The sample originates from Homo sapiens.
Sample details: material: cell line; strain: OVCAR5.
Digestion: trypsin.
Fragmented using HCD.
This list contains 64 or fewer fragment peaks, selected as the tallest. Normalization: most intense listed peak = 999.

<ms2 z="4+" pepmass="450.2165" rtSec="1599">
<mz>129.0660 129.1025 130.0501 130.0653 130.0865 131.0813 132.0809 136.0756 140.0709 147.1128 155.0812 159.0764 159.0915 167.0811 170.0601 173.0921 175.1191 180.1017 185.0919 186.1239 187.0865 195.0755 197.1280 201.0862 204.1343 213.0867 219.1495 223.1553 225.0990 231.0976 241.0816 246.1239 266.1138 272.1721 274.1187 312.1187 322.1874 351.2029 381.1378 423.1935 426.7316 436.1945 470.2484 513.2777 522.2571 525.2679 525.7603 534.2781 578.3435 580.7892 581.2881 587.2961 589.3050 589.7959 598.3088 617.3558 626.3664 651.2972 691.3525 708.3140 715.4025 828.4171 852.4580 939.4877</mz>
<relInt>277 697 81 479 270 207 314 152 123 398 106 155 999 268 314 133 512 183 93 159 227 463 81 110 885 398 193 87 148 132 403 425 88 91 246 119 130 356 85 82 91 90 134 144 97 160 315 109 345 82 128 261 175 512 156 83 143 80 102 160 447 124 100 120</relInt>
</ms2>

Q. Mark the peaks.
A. 129.1025: y1-H2O, 130.0865: y1-NH3, 147.1128: y1, 159.0915: imm W, 231.0976: a2, 241.0816: b2-H2O, 312.1187: b3-H2O, 426.7316: y6 2+, 470.2484: y7 2+, 525.2679: y8-H2O 2+, 525.7603: y8-NH3 2+, 534.2781: y8 2+, 578.3435: y4, 589.3050: y9-H2O 2+, 589.7959: y9-NH3 2+, 598.3088: y9 2+, 691.3525: y10 2+, 715.4025: y5, 852.4580: y6, 939.4877: y7

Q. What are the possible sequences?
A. EEASWQQSHHQFRK
Est. probability: 0.99

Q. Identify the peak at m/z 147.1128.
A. m/z 147.1128 is y1: the last residue (K), charge 1+.